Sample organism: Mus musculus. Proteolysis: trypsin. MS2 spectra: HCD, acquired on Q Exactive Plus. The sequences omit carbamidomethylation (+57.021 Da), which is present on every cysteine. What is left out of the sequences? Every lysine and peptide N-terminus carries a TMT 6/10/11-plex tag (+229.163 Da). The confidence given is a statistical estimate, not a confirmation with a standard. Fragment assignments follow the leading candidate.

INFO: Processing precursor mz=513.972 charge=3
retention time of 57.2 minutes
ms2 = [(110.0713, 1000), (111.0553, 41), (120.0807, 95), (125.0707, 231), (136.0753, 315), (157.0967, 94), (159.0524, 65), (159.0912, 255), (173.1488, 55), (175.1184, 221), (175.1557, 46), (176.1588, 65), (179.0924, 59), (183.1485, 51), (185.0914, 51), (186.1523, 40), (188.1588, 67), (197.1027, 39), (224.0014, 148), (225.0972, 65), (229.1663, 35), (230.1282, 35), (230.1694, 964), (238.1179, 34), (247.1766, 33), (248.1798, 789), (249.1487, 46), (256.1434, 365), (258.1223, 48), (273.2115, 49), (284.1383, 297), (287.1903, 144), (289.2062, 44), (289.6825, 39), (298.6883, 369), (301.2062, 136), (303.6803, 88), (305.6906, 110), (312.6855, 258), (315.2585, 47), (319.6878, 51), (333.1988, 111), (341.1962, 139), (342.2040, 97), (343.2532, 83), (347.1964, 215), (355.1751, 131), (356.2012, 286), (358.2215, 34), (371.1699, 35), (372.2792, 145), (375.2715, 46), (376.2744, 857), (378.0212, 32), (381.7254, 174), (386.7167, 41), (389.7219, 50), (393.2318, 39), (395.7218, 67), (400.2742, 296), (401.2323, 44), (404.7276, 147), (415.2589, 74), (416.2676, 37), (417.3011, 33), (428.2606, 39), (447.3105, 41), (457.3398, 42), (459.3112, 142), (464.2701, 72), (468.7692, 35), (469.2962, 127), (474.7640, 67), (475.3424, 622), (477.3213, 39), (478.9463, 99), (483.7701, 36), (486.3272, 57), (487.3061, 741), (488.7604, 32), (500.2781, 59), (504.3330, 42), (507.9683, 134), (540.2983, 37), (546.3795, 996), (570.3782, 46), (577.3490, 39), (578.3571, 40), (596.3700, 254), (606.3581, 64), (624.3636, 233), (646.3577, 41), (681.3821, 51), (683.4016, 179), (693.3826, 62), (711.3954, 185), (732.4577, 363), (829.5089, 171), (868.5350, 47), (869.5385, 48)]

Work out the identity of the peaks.
110.0713 -> imm. H, 157.0967 -> int(SP-CO), 159.0912 -> imm. W, 185.0914 -> int(SP), 197.1027 -> int(SH-CO), 225.0972 -> int(SH), 230.1282 -> int(WA-CO), 230.1694 -> cleaved tag, 256.1434 -> int(PW-CO), 258.1223 -> int(WA), 284.1383 -> int(PW), 287.1903 -> b1+, 303.6803 -> b4-H2O++, 312.6855 -> b4++, 347.1964 -> b5-H2O++, 355.1751 -> int(PWA), 356.2012 -> b5++, 358.2215 -> y4-NH3++, 371.1699 -> int(SPW), 372.2792 -> a2+, 376.2744 -> y1+, 395.7218 -> b6-H2O++, 400.2742 -> b2+, 404.7276 -> b6++, 415.2589 -> y5++, 459.3112 -> a3+, 469.2962 -> b3-H2O+, 475.3424 -> y2+, 487.3061 -> b3+, 488.7604 -> b7-H2O++, 507.9683 -> parent-H2O+++, 546.3795 -> y3+, 596.3700 -> a4+, 606.3581 -> b4-H2O+, 624.3636 -> b4+, 683.4016 -> a5+, 693.3826 -> b5-H2O+, 711.3954 -> b5+, 732.4577 -> y4+, 829.5089 -> y5+

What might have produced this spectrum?
  GLSHSPWAVK (99%)

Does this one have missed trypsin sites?
Zero missed sites.